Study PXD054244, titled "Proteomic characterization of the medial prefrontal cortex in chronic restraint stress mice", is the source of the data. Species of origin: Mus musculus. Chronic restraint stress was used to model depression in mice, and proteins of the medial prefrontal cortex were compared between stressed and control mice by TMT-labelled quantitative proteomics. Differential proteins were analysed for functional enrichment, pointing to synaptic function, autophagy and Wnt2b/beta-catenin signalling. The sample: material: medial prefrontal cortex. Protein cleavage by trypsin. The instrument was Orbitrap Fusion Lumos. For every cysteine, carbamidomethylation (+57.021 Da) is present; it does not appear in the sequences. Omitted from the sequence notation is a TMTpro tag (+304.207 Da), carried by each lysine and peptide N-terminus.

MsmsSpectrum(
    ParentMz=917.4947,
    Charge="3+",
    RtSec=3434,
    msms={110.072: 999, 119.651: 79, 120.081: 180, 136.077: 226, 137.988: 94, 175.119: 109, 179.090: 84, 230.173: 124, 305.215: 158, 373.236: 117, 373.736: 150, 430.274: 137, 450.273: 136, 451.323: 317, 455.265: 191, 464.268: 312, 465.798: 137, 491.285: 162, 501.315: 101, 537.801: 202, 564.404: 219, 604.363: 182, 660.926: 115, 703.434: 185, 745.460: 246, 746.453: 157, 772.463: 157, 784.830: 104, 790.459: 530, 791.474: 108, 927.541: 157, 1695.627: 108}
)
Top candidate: GELVSHFLTSDMDSLSYLK (0.90)
Elemental formula: C111[13C]14H198N24[15N]4O38S
Precursor error: +4.7 ppm
Matched intensity: 64%
Bonds covered: 8 of 18
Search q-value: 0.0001
Source protein: Transport and Golgi organization 2 homolog (Tango2, P54797)
Protein positions: 89-107
Organism: Mus musculus
Annotated peaks: 110.07 is H immonium | 120.08 is F immonium | 136.08 is Y immonium | 305.22 is intact tag | 451.32 is y1 | 455.27 is b6-H2O^2 | 464.27 is b6^2 | 491.29 is b2 | 537.80 is b7^2 | 564.40 is y2 | 604.36 is b3 | 703.43 is b4 | 772.46 is b5-H2O | 790.46 is b5